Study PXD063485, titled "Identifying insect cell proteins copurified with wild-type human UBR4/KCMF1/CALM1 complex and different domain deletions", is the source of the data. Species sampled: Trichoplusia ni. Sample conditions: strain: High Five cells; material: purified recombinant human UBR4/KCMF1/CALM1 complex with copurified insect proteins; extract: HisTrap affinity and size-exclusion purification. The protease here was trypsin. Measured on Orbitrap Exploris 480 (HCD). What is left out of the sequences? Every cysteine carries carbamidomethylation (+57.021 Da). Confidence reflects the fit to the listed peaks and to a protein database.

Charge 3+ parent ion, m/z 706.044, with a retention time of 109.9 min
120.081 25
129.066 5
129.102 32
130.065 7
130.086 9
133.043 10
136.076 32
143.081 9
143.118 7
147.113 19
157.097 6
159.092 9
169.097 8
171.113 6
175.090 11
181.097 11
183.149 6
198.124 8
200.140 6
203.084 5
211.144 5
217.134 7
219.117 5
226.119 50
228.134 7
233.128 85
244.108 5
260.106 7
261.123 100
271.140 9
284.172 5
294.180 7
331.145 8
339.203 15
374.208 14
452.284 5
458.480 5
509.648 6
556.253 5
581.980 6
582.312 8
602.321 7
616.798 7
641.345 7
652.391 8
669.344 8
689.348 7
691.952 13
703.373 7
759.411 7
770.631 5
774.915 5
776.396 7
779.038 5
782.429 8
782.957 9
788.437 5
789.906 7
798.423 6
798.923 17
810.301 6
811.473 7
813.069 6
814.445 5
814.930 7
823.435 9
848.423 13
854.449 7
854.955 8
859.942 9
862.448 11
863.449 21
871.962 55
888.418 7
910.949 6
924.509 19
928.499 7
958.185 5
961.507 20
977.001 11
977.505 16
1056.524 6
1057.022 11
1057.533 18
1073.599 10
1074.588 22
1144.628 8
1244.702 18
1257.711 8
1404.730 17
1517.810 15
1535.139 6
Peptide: PYLPQICGIILWRMNNK
Probability: 0.99
Elemental formula: C97H154N26O23S2
Monoisotopic mass: 2115.1122 Da
Share of listed intensity explained: 59%
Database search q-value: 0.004
Residues whose order the peaks leave open: P1-Y2, G8-I9, W12-N15
Interpreted peaks:
147.11 → y1
848.42 → y6
961.51 → y7
1074.59 → y8
1244.70 → y10
1404.73 → y11
1517.81 → y12
759.41 → y12++
823.44 → y13++
871.96 → y14++
261.12 → b2
374.21 → b3
928.50 → b15++
129.10 → y1-H2O
130.09 → y1-NH3
814.93 → y13-NH3++
863.45 → y14-NH3++
977.00 → b16-NH3++
233.13 → a2
143.12 → int(GI-CO)
171.11 → int(GI)
183.15 → int(LP-CO)
198.12 → int(PQ-CO)
211.14 → int(LP)
226.12 → int(PQ)
331.15 → int(ICG)
339.20 → int(LPQ)
452.28 → int(LPQI)
556.25 → int(PQICG)
669.34 → int(PQICGI)
133.04 → immonium C(cam)
136.08 → immonium Y
159.09 → immonium W
977.51 → b16-NH3++ isotope